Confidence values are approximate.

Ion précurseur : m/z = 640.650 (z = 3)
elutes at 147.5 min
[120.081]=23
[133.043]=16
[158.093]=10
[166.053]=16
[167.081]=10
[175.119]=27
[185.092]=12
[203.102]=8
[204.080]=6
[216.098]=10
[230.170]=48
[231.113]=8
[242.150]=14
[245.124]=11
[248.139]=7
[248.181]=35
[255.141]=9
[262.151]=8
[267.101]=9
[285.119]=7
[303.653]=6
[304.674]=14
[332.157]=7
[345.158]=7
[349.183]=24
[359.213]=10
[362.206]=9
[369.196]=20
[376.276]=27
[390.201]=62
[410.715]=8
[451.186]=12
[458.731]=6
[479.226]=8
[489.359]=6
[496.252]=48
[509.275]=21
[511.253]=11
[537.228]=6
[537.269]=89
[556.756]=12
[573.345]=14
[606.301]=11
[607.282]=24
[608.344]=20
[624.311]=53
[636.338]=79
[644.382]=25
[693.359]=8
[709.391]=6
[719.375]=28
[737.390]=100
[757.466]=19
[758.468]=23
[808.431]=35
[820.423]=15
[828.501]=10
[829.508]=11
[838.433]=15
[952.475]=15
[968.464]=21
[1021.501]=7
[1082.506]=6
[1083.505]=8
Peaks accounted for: y1 +R at 175.119, y2 +S at 262.151, y3 +S at 349.183, y4 +F at 496.252, y5 +Q at 624.311, y7 +AL at 808.431, y8 +C[Carbamidomethyl] at 968.464, y9 +N at 1082.506, b1 +[TMT6plex]-C[Carbamidomethyl] at 390.201, b2 +F at 537.269, b3 +V at 636.338, b4 +T at 737.390, b5 +T at 838.433, b6 +N at 952.475, y1-NH3 at 158.093, y2-NH3 at 245.124, y3-NH3 at 332.157, y4-NH3 at 479.226, y5-H2O at 606.301, y5-NH3 at 607.282, y5-H2O^2 at 303.653, b4-H2O at 719.375, b5-H2O at 820.423, a1 at 362.206, a2 at 509.275, a3 at 608.344, a4 at 709.391, int(TT-H2O) at 185.092, int(TT) at 203.102, int(TN) at 216.098, int(LQ) at 242.150, int(C[Carbamidomethyl]AL) at 345.158, Imm-F at 120.081, Imm-C(cam) at 133.043, tag ion at 230.170, y9 M+1 at 1083.505
Proposed peptide: [TMT6plex]-C[Carbamidomethyl]FVTTNC[Carbamidomethyl]ALQFSSR
Confidence: 98%
Molecular formula: C79[13C]4H131N22[15N]O25S2
Calculated monoisotopic mass: 1918.9232 Da
Intensity explained: 72%
Bonds covered: 12 of 13
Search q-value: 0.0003
Protein: DnaJ homolog subfamily C member 11 (DNAJC11, Q9NVH1)
Taxon: Homo sapiens
Residues the ladder does not order: A8-L9

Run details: Sample origin: Homo sapiens. Protein digestion was performed with trypsin. Spectra were acquired by HCD fragmentation; the instrument was Q Exactive.